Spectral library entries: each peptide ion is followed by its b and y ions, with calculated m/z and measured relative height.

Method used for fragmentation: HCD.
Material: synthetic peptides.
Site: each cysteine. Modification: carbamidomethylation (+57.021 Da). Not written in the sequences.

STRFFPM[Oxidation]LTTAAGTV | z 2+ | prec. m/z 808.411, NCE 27
(118.086 6) (y1)
(219.134 37) (y2)
(276.155 15) (y3)
(345.188 12) (b3)
(347.193 8) (y4)
(418.230 11) (y5)
(442.210 7) (b7²⁺)
(492.257 7) (b4)
(498.752 22) (b8²⁺)
(519.277 12) (y6)
(549.276 26) (b9²⁺)
(599.800 16) (b10²⁺)
(620.325 10) (y7)
(635.318 30) (b11²⁺)
(639.325 100) (b5)
(670.837 54) (b12²⁺)
(699.348 36) (b13²⁺)
(733.409 3) (y8)
(736.378 8) (b6)
(749.872 35) (b14²⁺)
(883.413 20) (b7)
(977.497 25) (y10)
(996.497 36) (b8)
(1097.545 32) (b9)
(1198.593 25) (b10)
(1269.630 46) (b11)
(1340.667 47) (b12)
(1397.688 26) (b13)
(1498.736 2) (b14)

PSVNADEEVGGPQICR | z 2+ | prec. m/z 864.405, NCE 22
(175.119 10) (y1)
(185.092 6) (b2)
(284.160 10) (b3)
(335.150 21) (y2)
(398.203 14) (b4)
(448.234 7) (y3)
(469.241 17) (b5)
(584.267 26) (b6)
(673.345 18) (y5)
(713.310 9) (b7)
(722.828 5) (y13²⁺)
(730.366 34) (y6)
(772.362 14) (y14²⁺)
(787.388 100) (y7)
(815.878 4) (y15²⁺)
(842.353 24) (b8)
(886.456 43) (y8)
(941.421 48) (b9)
(998.443 11) (b10)
(1015.499 25) (y9)
(1055.464 9) (b11)
(1144.542 28) (y10)
(1259.568 37) (y11)
(1280.575 7) (b13)
(1330.606 19) (y12)
(1393.659 13) (b14)
(1444.649 28) (y13)
(1543.717 6) (y14)
(1553.690 6) (b15)
(1630.749 2) (y15)

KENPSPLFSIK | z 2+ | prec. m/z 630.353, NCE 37
(147.113 75) (y1)
(258.145 27) (b2)
(260.197 29) (y2)
(278.640 3) (b5²⁺)
(327.166 32) (b6²⁺)
(347.229 51) (y3)
(352.721 5) (y6²⁺)
(372.188 26) (b3)
(383.708 2) (b7²⁺)
(396.237 5) (y7²⁺)
(444.763 6) (y8²⁺)
(457.243 1) (b8²⁺)
(469.241 4) (b4)
(494.297 54) (y4)
(500.759 2) (b9²⁺)
(556.273 20) (b5)
(607.381 7) (y5)
(653.325 3) (b6)
(704.434 100) (y6)
(766.409 43) (b7)
(791.466 28) (y7)
(888.519 81) (y8)
(913.478 12) (b8)
(1000.510 16) (b9)
(1002.562 29) (y9)
(1113.594 8) (b10)
(1131.604 17) (y10)

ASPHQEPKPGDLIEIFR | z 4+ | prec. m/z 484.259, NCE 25
(159.076 5) (b2)
(175.119 8) (y1)
(218.139 2) (y3²⁺)
(256.129 1) (b3)
(282.661 1) (y4²⁺)
(322.187 14) (y2)
(339.203 3) (y5²⁺)
(382.184 1) (b11³⁺)
(393.188 2) (b4)
(419.879 1) (b12³⁺)
(435.271 30) (y3)
(438.222 1) (b8²⁺)
(515.259 1) (b10²⁺)
(521.247 4) (b5)
(530.295 2) (y9²⁺)
(560.302 3) (y14³⁺)
(564.314 96) (y4)
(572.773 28) (b11²⁺)
(592.653 16) (y15³⁺)
(621.664 2) (y16³⁺)
(629.315 100) (b12²⁺)
(642.869 1) (y11²⁺)
(650.289 10) (b6)
(677.398 5) (y5)
(685.857 13) (b13²⁺)
(707.390 1) (y12²⁺)
(747.342 1) (b7)
(750.378 5) (b14²⁺)
(771.420 1) (y13²⁺)
(839.949 1) (y14²⁺)
(875.437 2) (b8)
(1059.583 1) (y9)

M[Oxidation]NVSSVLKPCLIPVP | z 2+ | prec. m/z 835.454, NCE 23
(116.071 8) (y1)
(215.139 1) (y2)
(262.086 9) (b2)
(312.192 65) (y3)
(361.154 20) (b3)
(425.276 4) (y4)
(448.186 5) (b4)
(535.218 2) (b5)
(566.778 1) (b10²⁺)
(623.320 11) (b11²⁺)
(634.286 6) (b6)
(679.862 25) (b12²⁺)
(728.389 25) (b13²⁺)
(747.371 13) (b7)
(777.923 33) (b14²⁺)
(795.443 7) (y7)
(875.466 7) (b8)
(923.538 7) (y8)
(972.518 2) (b9)
(1036.622 8) (y9)
(1132.549 1) (b10)
(1135.691 2) (y10)
(1222.723 4) (y11)
(1245.633 8) (b11)
(1309.755 13) (y12)
(1358.717 100) (b12)
(1408.823 2) (y13)
(1554.838 3) (b14)

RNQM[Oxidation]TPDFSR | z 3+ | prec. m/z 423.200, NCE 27
(175.119 5) (y1)
(200.109 10) (b3²⁺)
(205.113 1) (y3²⁺)
(262.151 5) (y2)
(271.151 11) (b2)
(273.626 22) (b4²⁺)
(311.153 27) (y5²⁺)
(324.150 8) (b5²⁺)
(361.677 1) (y6²⁺)
(399.210 50) (b3)
(409.219 35) (y3)
(524.246 28) (y4)
(546.245 19) (b4)
(547.240 5) (b9²⁺)
(621.299 100) (y5)
(647.293 9) (b5)
(722.347 6) (y6)
(859.373 1) (b7)
(869.382 1) (y7)

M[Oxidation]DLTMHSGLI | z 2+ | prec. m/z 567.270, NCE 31
(132.102 91) (y1)
(245.186 32) (y2)
(263.070 100) (b2)
(302.207 3) (y3)
(376.154 51) (b3)
(389.239 4) (y4)
(416.670 3) (b7²⁺)
(445.181 35) (b8²⁺)
(477.201 11) (b4)
(501.723 8) (b9²⁺)
(526.298 52) (y5)
(608.242 5) (b5)
(657.339 28) (y6)
(745.301 10) (b6)
(758.387 72) (y7)
(832.333 9) (b7)
(871.471 29) (y8)
(889.354 65) (b8)
(986.498 22) (y9)
(1002.438 64) (b9)

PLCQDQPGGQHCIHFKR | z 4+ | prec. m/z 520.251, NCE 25
(175.119 3) (y1)
(211.144 3) (b2)
(371.175 5) (b3)
(394.870 1) (y9³⁺)
(430.732 1) (y6²⁺)
(446.228 52) (y11³⁺)
(450.282 2) (y3)
(488.914 1) (y12³⁺)
(563.290 1) (y8²⁺)
(569.943 2) (y14³⁺)
(591.801 7) (y9²⁺)
(614.260 16) (b5)
(620.312 20) (y10²⁺)
(623.286 13) (y15³⁺)
(660.981 3) (y16³⁺)
(668.838 100) (y11²⁺)
(742.319 9) (b6)
(790.381 2) (y13²⁺)
(854.410 1) (y14²⁺)
(860.456 1) (y6)